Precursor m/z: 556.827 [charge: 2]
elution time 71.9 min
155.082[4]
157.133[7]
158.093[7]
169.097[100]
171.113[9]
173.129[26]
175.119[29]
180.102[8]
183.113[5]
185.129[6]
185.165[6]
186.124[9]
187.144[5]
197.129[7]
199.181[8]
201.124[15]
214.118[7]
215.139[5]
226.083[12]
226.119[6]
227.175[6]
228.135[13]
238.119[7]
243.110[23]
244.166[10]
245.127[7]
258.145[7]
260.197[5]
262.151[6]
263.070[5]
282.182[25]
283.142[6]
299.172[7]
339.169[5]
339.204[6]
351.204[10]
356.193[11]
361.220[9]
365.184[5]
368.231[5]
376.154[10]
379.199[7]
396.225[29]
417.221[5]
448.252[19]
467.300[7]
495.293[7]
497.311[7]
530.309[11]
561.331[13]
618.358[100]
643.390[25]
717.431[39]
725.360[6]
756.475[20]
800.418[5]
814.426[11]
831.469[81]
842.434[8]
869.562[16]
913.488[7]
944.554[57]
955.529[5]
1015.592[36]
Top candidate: PAINVGISVSR [fair]; PALNVGLSVSR [speculative]
Leucine and isoleucine cannot be told apart here.
Peak assignments (best match):
157.133  int. AI-CO
158.093  y1-NH3
169.097  b2
171.113  int. GI
173.129  int. IS-CO
175.119  y1
183.113  int. IS-H2O
185.129  int. AI
186.124  int. NV-CO
201.124  int. IS
214.118  int. NV
228.135  int. IN
245.127  y2-NH3
258.145  int. GIS
262.151  y2
282.182  b3
299.172  int. AIN
361.220  y3
368.231  a4
379.199  b4-NH3
396.225  b4
448.252  y4
467.300  a5
495.293  b5
561.331  y5
618.358  y6
717.431  y7
831.469  y8
944.554  y9
1015.592  y10

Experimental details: Enzymatic digestion was performed using trypsin. Instrument | Q Exactive.